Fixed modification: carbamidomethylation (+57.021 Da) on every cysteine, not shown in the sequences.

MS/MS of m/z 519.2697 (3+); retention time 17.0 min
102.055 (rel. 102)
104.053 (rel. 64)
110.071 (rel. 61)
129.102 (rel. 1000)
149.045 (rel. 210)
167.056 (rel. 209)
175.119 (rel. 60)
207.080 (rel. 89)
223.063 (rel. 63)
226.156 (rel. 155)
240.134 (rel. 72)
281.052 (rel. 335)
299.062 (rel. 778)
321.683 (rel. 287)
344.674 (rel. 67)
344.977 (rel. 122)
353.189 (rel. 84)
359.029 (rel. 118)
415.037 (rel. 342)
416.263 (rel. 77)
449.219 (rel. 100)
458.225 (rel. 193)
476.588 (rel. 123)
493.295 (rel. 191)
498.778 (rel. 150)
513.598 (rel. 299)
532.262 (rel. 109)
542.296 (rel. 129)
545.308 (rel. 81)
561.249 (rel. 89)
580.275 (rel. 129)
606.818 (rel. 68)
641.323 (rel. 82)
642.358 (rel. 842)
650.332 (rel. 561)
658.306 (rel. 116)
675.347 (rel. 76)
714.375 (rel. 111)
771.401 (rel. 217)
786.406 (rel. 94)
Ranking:
1) KQVHPDTGISSKAMG | good, 90%
PTMs: none; Monoisotopic mass: 1554.7824 Da; Precursor error: +3.1 ppm; Intensity explained: 25%; Cleavages seen: 5 of 14; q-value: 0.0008; Precursor neutral mass: 1554.787 Da; Order not shown by the fragments: K1-Q2, V3-H4, P5-D6, T7-I9, S10-A13, M14-G15
Interpreted peaks:
207.080,y2+ +MG
580.275,y6+
532.262,y11++
650.332,y13++ +VH
493.295,b4+
353.189,b6++ +PD
675.347,y7-H2O+
641.323,y13-H2O++
240.134,b2-NH3+
344.674,b6-NH3++
513.598,p-NH3+++
449.219,internal VHPD
104.053,imm(M)
110.071,imm(H)

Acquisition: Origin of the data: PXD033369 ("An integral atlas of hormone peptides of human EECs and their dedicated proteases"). The sample analysed here came from Homo sapiens. Sample conditions: genotype: wild type. Digestion enzyme: none used. Data were collected on Orbitrap Exploris 480.